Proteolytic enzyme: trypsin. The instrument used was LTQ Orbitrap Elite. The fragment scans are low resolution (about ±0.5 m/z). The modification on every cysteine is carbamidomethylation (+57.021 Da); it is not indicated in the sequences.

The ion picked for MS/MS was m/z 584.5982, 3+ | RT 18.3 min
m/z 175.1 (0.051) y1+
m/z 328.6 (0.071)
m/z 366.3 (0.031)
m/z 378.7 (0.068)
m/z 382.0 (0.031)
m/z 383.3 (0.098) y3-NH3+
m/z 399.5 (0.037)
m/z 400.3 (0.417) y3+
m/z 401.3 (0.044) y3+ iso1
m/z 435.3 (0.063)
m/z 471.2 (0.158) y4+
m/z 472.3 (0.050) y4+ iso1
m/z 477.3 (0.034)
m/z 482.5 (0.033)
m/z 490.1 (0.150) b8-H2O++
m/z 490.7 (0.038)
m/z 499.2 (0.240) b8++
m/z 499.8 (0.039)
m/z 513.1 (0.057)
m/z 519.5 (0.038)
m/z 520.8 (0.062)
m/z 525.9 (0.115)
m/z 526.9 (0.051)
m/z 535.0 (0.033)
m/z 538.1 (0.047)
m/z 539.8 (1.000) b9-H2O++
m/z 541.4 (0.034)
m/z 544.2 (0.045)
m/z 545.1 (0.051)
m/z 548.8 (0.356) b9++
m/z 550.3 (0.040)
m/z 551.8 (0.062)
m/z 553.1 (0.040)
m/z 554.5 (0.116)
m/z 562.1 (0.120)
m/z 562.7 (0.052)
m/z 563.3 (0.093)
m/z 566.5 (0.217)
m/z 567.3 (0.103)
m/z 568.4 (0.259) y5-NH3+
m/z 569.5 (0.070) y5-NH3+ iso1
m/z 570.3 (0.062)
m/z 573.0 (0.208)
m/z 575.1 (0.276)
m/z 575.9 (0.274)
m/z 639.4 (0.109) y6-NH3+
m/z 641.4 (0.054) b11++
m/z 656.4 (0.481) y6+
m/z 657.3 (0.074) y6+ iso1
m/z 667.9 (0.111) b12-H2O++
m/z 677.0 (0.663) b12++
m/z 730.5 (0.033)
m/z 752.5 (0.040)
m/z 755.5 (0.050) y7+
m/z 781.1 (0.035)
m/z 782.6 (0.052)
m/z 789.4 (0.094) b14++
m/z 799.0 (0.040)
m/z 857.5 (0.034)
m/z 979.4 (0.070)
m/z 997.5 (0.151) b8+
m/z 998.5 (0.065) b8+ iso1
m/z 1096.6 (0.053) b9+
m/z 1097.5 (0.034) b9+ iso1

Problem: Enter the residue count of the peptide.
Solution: 15 amino acid residues.

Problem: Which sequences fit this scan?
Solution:
1) HYYAMDDTVANAPQR	0.99

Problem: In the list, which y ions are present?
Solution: y1, y3, y4, y6 and y7.